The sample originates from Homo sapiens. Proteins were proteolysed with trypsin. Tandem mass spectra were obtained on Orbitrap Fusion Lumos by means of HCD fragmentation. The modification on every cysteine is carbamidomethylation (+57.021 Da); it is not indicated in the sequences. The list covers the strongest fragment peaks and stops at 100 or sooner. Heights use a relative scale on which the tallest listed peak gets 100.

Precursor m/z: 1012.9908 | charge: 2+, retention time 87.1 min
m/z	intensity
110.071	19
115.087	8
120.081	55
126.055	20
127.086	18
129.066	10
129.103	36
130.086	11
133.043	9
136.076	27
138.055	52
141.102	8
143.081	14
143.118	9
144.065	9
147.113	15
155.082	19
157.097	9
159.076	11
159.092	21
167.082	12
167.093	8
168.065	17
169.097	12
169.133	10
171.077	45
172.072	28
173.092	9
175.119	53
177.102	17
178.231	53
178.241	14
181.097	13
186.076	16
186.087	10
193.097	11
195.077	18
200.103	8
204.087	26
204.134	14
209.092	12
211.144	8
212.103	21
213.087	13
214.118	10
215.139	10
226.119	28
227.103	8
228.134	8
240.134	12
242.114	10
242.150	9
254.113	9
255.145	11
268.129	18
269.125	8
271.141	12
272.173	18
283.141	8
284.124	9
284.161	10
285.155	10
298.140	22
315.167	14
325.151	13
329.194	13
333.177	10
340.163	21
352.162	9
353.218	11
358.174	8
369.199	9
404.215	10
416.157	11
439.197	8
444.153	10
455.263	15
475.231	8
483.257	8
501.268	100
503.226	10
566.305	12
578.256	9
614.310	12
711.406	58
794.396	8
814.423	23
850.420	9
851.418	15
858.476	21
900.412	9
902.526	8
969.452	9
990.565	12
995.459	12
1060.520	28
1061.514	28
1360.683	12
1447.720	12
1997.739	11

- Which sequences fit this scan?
  GYGSNVSPNQYFPLPAEGK (high)

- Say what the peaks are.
    147.113 y1 +K
  204.134 y2 +G
  333.177 y3 +E
  404.215 y4 +A
  501.268 y5 +P
  711.406 y7 +PL
  858.476 y8 +F
  1360.683 y12
  1447.720 y13 +S
  578.256 b6
  129.103 y1-H2O
  130.086 y1-NH3
  315.167 y3-H2O
  483.257 y5-H2O
  193.097 a2
  284.161 int. VSP
  298.140 int. PAE
  340.163 int. PNQ
  358.174 int. GSNV
  439.197 int. QYF
  455.263 int. FPLP
  503.226 int. PNQY
  120.081 imm(F)
  136.076 imm(Y)

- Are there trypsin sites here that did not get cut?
  None present.

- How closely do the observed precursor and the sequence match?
  Against the calculated m/z of 1012.9893, the error is +1.5 ppm.